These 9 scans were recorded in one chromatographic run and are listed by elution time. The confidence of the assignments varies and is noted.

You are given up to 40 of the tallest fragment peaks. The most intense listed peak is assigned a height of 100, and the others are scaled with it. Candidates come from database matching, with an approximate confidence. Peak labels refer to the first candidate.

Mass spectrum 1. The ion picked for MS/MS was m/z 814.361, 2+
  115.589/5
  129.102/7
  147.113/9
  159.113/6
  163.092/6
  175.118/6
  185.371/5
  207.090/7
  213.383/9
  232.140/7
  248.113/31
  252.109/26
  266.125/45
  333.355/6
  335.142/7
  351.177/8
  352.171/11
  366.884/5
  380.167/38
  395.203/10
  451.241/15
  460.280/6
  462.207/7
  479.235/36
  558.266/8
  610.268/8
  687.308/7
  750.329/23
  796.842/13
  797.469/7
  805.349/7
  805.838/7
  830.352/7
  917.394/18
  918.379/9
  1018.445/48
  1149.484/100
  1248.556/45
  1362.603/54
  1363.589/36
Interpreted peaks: {"175.118": "y1", "232.140": "y2", "248.113": "b3-H2O", "252.109": "HN internal", "266.125": "b3", "351.177": "HNV internal", "352.171": "a4", "380.167": "b4", "395.203": "y3", "451.241": "a5", "462.207": "b5-NH3", "479.235": "b5", "558.266": "y4", "610.268": "b6", "687.308": "y5", "750.329": "y12^2+", "805.349": "precursor-H2O^2+", "805.838": "precursor-NH3^2+", "917.394": "y7", "1018.445": "y8", "1149.484": "y9", "1248.556": "y10", "1362.603": "y11"}
Call: GAHNVMTSE[+14.0157]EYYGR [fairly high, 85%] or none of these [very low, 15%]
Elemental formula: C69H102N20O24S
Calculated monoisotopic mass: 1626.7097 Da
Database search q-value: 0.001

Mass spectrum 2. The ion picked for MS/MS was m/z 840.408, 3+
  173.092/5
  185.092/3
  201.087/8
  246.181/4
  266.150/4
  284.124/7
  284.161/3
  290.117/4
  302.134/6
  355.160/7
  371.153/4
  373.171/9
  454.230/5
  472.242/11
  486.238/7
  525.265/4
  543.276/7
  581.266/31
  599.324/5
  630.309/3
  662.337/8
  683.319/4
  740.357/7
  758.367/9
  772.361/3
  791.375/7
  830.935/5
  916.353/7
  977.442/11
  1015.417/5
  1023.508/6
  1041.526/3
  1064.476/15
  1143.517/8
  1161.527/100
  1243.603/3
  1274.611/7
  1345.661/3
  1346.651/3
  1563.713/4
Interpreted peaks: {"173.092": "a2", "185.092": "PS internal", "201.087": "b2", "246.181": "y2", "266.150": "PVS-H2O internal", "284.124": "b3-H2O", "284.161": "PVS internal", "290.117": "SMA internal", "302.134": "b3", "355.160": "b4-H2O", "373.171": "b4", "454.230": "b5-H2O", "472.242": "b5", "486.238": "PVSMA internal", "525.265": "b6-H2O", "543.276": "b6", "581.266": "y11^2+", "599.324": "PVSMAL internal", "630.309": "b7", "662.337": "y6", "740.357": "b8-H2O", "758.367": "b8", "791.375": "y7", "977.442": "y9", "1041.526": "b11", "1064.476": "y10", "1143.517": "y11-H2O", "1161.527": "y11", "1243.603": "b13", "1274.611": "y12", "1345.661": "y13", "1563.713": "y15"}
Call: AETAVASQPVSMALPSGEEGTEEVK as its M+2 isotope [high, 99%]
Elemental formula: C105H173N27O42S
Calculated monoisotopic mass: 2516.1952 Da
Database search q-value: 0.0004

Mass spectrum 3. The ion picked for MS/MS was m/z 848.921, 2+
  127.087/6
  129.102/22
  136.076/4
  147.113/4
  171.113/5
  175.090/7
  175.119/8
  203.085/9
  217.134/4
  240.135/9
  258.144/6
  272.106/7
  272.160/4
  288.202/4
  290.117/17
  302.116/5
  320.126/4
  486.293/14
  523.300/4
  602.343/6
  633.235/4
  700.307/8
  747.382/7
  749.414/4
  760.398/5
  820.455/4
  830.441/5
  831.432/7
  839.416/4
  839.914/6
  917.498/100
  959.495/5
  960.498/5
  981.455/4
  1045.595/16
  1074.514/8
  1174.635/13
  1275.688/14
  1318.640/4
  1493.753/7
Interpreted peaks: {"175.090": "a2", "175.119": "y1", "203.085": "b2", "240.135": "EK-H2O internal", "258.144": "EK internal", "272.106": "b3-H2O", "288.202": "y2", "290.117": "b3", "302.116": "SMT-H2O internal", "320.126": "SMT internal", "523.300": "y8^2+", "602.343": "y4", "633.235": "b6-H2O", "747.382": "y12^2+", "749.414": "y5", "839.416": "precursor-H2O^2+", "839.914": "precursor-NH3^2+", "917.498": "y7", "1045.595": "y8", "1174.635": "y9", "1275.688": "y10", "1493.753": "y12"}
Call: AMSMTEKPAFWQLR as its M+1 isotope [high, 99%]
Elemental formula: C76H118N20O20S2
Calculated monoisotopic mass: 1694.8273 Da
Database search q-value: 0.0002

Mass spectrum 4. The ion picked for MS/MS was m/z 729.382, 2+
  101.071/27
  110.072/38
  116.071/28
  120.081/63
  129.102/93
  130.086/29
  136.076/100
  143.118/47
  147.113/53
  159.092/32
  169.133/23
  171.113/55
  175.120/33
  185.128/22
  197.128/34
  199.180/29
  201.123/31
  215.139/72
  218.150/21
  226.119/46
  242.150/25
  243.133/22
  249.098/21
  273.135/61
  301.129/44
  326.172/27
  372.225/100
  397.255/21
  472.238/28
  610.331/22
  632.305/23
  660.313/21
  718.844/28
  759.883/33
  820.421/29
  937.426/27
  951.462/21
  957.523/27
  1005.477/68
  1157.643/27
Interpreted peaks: {"101.071": "immonium Q", "110.072": "immonium H", "120.081": "immonium F", "129.102": "y1-H2O", "130.086": "y1-NH3", "147.113": "y1", "159.092": "immonium W", "273.135": "a2", "301.129": "b2", "397.255": "y3", "957.523": "y8", "1157.643": "y10"}
Call: NWSLGFQIN[+0.9840]HIK [very low, 30%] or NWSLGFQ[+0.9840]INHIK [very low, 10%] or none of these [low, 60%]
The fragments leave the site open.

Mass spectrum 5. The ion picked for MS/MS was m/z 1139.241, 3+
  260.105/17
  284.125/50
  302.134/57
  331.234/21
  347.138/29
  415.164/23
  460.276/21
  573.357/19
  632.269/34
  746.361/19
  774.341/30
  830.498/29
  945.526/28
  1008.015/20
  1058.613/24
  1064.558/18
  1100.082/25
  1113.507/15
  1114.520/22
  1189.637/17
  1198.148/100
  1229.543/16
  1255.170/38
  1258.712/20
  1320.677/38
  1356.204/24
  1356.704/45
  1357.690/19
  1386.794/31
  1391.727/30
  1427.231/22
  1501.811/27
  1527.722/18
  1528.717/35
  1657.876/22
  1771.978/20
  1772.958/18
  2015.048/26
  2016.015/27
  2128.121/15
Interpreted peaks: {"260.105": "MQ internal", "284.125": "b3-H2O", "302.134": "b3", "331.234": "y3", "347.138": "SMQ internal", "415.164": "b4-H2O", "460.276": "y4", "573.357": "y5", "632.269": "b6", "774.341": "b8", "830.498": "y7", "945.526": "y8", "1008.015": "y18^2+", "1058.613": "y9", "1064.558": "y19^2+", "1100.082": "y20^2+", "1189.637": "y22-NH3^2+", "1198.148": "y22^2+", "1255.170": "y23^2+", "1258.712": "y11", "1320.677": "y24^2+", "1356.204": "y25^2+", "1356.704": "y25^2+ 13C", "1386.794": "y12", "1391.727": "y26^2+", "1427.231": "y27^2+", "1501.811": "y13", "1657.876": "y15", "1771.978": "y16", "2015.048": "y18", "2128.121": "y19"}
Call: DVSMQAAAMNPVALNENGVDQTVIDKEIEIAK as its M+2 isotope [high, 99%]
Elemental formula: C144H241N39O52S2
Calculated monoisotopic mass: 3412.6854 Da
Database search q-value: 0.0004

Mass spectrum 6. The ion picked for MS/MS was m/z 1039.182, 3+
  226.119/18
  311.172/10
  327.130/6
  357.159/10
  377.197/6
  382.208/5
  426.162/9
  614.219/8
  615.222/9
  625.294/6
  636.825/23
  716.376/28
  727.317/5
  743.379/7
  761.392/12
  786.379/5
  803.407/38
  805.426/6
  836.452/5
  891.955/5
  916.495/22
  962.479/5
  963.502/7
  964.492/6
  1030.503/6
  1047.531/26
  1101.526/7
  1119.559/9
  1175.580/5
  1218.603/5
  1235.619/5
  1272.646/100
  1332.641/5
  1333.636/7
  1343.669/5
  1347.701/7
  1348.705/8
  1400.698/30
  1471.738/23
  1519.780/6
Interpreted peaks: {"226.119": "PQ internal", "311.172": "PNV internal", "327.130": "DPN internal", "357.159": "PQM internal", "377.197": "y3", "382.208": "PNVA internal", "636.825": "y11^2+", "716.376": "y6", "743.379": "b7-H2O", "761.392": "b7", "786.379": "y7-NH3", "803.407": "y7", "916.495": "y8", "1030.503": "y9-NH3", "1047.531": "y9", "1101.526": "b11-H2O", "1175.580": "y10", "1218.603": "b12", "1272.646": "y11", "1333.636": "b13", "1343.669": "y12", "1400.698": "y13", "1471.738": "y14"}
Call: TTMTLNVN[+0.9840]SGVVDPNVAGAPQMLSPLEMAR as its M+1 isotope [low, 55%] or TTMTLNVNSGVVDPN[+0.9840]VAGAPQMLSPLEMAR as its M+1 isotope [very low, 30%] or none of these [very low, 15%]

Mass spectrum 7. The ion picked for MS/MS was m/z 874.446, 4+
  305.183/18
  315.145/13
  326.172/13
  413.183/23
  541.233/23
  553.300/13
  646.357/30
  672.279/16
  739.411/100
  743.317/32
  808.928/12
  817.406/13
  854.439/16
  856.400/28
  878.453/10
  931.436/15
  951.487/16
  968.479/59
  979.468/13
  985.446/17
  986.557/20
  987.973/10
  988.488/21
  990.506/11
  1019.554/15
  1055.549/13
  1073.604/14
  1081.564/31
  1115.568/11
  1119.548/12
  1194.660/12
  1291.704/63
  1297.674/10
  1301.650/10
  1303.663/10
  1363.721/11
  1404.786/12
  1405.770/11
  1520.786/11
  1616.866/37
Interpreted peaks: {"305.183": "y3", "315.145": "WQ internal", "326.172": "b3", "413.183": "PEW internal", "553.300": "PLIND internal", "646.357": "y12^2+", "672.279": "PEWQM internal", "739.411": "y7", "743.317": "PEWQMA internal", "808.928": "y15^2+", "854.439": "y8", "968.479": "y9", "979.468": "b16-NH3^2+", "987.973": "b16^2+", "1081.564": "y10", "1194.660": "y11", "1291.704": "y12", "1297.674": "y23^2+", "1404.786": "y13", "1616.866": "y15"}
Call: N[+0.9840]IPEWQMAIEFQNKFPDLPLINDPSHITGK as its M+1 isotope [very low, 35%] or NIPEWQMAIEFQNKFPDLPLINDPSHITGK as its M+2 isotope [very low, 30%] or NIPEWQMAIEFQN[+0.9840]KFPDLPLINDPSHITGK as its M+1 isotope [very low, 10%] or NIPEWQ[+0.9840]MAIEFQNKFPDLPLINDPSHITGK as its M+1 isotope [very low, 10%] or none of these [very low, 15%]
The extra dalton could be deamidation or an isotope peak.

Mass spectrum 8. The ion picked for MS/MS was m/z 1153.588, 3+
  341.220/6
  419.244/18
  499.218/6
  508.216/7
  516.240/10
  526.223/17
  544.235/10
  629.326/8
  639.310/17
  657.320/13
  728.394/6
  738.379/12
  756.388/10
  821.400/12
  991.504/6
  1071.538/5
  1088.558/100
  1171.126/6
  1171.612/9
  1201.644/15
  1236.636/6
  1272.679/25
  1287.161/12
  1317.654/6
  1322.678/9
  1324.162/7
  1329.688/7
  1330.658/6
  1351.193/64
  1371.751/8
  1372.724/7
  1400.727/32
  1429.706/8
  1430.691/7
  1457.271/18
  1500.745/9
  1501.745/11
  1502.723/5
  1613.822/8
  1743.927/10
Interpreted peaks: {"341.220": "GGLL internal", "419.244": "y3", "516.240": "a7", "526.223": "b7-H2O", "544.235": "b7", "629.326": "a8", "639.310": "b8-H2O", "657.320": "b8", "728.394": "a9", "738.379": "b9-H2O", "756.388": "b9", "821.400": "y7", "991.504": "y9", "1071.538": "y10-NH3", "1088.558": "y10", "1201.644": "y11", "1236.636": "y22^2+", "1272.679": "y12", "1287.161": "y23^2+", "1322.678": "y24^2+", "1351.193": "y25^2+", "1371.751": "y13", "1400.727": "y26^2+", "1457.271": "y27^2+", "1501.745": "b16", "1613.822": "y15-NH3", "1743.927": "y16"}
Call: GGSN[+0.9840]GGLLVGATMTQRPDLMQVALPAVGVMDMLR as its M+2 isotope [fairly high, 90%]
Elemental formula: C146H250N42O46S4
Calculated monoisotopic mass: 3455.7397 Da

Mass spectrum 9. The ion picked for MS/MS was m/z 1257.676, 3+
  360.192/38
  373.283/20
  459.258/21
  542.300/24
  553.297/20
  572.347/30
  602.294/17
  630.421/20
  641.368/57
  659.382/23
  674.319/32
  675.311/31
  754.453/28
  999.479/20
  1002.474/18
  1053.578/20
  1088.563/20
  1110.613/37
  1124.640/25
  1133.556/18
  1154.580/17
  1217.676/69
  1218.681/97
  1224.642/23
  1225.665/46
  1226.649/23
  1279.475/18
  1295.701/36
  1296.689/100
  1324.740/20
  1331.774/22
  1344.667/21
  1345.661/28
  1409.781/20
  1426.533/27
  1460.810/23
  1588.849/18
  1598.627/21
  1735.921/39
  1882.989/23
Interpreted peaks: {"360.192": "PYV internal", "373.283": "y3", "459.258": "PYVV internal", "542.300": "b5-H2O", "553.297": "PENIV internal", "602.294": "PGVANY internal", "641.368": "b6-H2O", "659.382": "b6", "754.453": "b7-H2O", "1053.578": "y9", "1088.563": "y20-NH3^2+", "1110.613": "y10", "1224.642": "y11", "1225.665": "b11", "1295.701": "y12", "1324.740": "b12", "1460.810": "b14-H2O"}
Call: SIPYVVLPENIVPGVANYYATTIANGFDFASILIK as its M+1 isotope [low, 40%] or SIPYVVLPENIVPGVANYYATTIAN[+0.9840]GFDFASILIK [very low, 10%] or none of these [low, 50%]
The extra dalton could be deamidation or an isotope peak.

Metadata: The origin of the sample is Maribacter sp. MAR_2009_72. Recorded for this sample: strain: MAR_2009_72 (DSM 29384); material: cells; medium: HaHa_100V with 0.3 g/L casamino acids; treatment: galactose; dose: 2 g/L; time: harvest at OD600 0.25. Peptides were generated by digestion with trypsin. The instrument in this experiment was Q Exactive HF; ions were fragmented by HCD.